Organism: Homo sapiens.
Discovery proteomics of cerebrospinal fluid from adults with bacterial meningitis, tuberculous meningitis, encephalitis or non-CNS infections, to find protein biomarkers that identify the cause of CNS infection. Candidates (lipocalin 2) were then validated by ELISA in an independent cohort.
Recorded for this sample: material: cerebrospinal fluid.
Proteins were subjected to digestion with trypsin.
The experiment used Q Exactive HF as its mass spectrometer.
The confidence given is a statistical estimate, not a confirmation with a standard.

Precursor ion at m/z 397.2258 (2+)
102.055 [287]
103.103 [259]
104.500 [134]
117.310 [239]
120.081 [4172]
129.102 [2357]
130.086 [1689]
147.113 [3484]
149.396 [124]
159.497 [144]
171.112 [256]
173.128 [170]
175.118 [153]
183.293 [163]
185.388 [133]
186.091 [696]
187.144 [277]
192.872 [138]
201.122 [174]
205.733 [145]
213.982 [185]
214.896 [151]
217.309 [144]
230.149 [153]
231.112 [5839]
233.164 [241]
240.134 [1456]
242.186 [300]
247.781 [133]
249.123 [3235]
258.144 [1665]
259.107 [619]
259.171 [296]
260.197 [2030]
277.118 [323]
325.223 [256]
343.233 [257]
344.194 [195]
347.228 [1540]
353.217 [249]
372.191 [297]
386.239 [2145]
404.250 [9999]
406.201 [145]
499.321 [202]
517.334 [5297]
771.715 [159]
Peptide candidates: {"EFLGSLK": "confident, 99%"}
Chemical formula: C37H60N8O11
Calculated monoisotopic mass: 792.4382 Da
Explained intensity: 80%
Bonds covered: 5 of 6
Peak identities:
147.113,y1
260.197,y2
347.228,y3
404.250,y4
517.334,y5
259.171,y5²⁺
277.118,b2
129.102,y1-H2O
130.086,y1-NH3
242.186,y2-H2O
386.239,y4-H2O
499.321,y5-H2O
259.107,b2-H2O
372.191,b3-H2O
102.055,a1
249.123,a2
171.112,internal LG
173.128,internal SL-CO
201.122,internal SL
240.134,internal LGS-H2O
258.144,internal LGS
120.081,F immonium